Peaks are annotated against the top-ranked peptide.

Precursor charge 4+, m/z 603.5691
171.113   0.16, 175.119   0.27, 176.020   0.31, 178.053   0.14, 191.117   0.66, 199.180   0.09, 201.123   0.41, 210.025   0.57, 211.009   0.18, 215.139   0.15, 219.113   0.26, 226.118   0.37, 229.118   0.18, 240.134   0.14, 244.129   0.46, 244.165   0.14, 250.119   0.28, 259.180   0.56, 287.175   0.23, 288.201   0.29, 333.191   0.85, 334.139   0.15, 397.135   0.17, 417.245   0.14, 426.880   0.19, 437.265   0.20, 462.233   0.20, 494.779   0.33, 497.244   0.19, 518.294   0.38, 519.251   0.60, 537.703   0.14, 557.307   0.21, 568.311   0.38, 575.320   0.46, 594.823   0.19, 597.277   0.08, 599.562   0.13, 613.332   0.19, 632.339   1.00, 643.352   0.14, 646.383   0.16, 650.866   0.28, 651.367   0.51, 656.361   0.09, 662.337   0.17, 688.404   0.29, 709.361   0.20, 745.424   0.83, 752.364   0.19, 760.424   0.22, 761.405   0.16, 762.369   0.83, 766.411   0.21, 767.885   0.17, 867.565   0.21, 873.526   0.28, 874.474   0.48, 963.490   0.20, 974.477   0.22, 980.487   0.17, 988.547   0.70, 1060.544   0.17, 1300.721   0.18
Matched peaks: 175.119 y1 +R, 288.201 y2 +I, 417.245 y3 +E, 518.294 y4 +T, 646.383 y5 +K, 760.424 y6 +N, 287.175 y7^3 +V, 1300.721 y12, 650.866 y12^2, 974.477 b8, 874.474 y16-NH3^2, 240.134 b2-NH3, 767.885 b14-H2O^2
Leading candidate: KQMVC[+57.0215]DVLHPGLSSVNKTEIR 0.90
Modifications: carbamidomethylation on C5; Theoretical neutral mass: 2410.2461 Da; Precursor mass error: +0.5 ppm; Bonds covered: 9 of 20; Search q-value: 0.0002; Source protein: 40S ribosomal protein S24 (RpS24, Q9W229); Location: 22-42; Organism: Drosophila melanogaster

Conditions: The sample derives from Drosophila melanogaster. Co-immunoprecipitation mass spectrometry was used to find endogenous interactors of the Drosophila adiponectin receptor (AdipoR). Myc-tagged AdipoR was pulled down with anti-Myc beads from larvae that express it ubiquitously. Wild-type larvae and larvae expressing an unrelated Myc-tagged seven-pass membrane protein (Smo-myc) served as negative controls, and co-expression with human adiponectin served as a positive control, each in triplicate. Anti-Myc µMACS immunoprecipitation from whole larval lysate, SDS elution, trypsin digestion, nanoLC-MS/MS on EASY-nLC 1000 with Q Exactive Plus; Mascot/Proline identification, spectral-count quantification with an edgeR negative-binomial test. The proteins underwent trypsin digestion.